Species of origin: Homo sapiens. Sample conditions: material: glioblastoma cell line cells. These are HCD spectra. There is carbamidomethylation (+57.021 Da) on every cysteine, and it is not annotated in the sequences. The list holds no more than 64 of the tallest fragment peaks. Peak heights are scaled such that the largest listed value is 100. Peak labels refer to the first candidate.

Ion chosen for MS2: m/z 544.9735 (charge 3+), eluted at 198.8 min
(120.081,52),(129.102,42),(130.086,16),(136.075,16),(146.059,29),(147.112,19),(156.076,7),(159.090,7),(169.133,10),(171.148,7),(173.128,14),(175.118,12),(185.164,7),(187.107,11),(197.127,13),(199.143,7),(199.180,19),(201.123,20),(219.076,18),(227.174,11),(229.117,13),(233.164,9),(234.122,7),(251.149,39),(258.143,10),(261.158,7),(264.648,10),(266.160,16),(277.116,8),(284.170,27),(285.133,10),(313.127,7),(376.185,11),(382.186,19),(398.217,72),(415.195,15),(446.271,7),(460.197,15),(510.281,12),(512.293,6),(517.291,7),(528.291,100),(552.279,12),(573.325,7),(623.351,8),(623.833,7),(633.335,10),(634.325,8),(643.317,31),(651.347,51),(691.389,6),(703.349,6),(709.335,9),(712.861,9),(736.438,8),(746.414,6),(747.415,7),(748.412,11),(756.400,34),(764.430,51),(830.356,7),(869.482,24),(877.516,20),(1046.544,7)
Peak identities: y1 +K at 147.112, y2 +H at 284.170, y4 +PF at 528.291, y4²⁺ at 264.648, y5 +D at 643.317, y6 +I at 756.400, y7 +L at 869.482, b4 at 552.279, b5 +V at 651.347, b6 +I at 764.430, b7 +L at 877.516, y1-H2O at 129.102, y1-NH3 at 130.086, y2-H2O at 266.160, y4-H2O at 510.281, b5-H2O at 633.335, b5-NH3 at 634.325, b6-H2O at 746.414, a5 at 623.351, a6 at 736.438, IL-CO internal at 199.180, EV-CO internal at 201.123, IL internal at 227.174, EV internal at 229.117, FE internal at 277.116, FH internal at 285.133, FEV internal at 376.185, PFH internal at 382.186, imm(F) at 120.081
Peptide call: KFFEVILIDPFHK
Chance of being right: 99%
Also possible: none found
Modified residues: none
Mass error: -5.4 ppm
Species: Homo sapiens
Precursor neutral mass: 1631.899 Da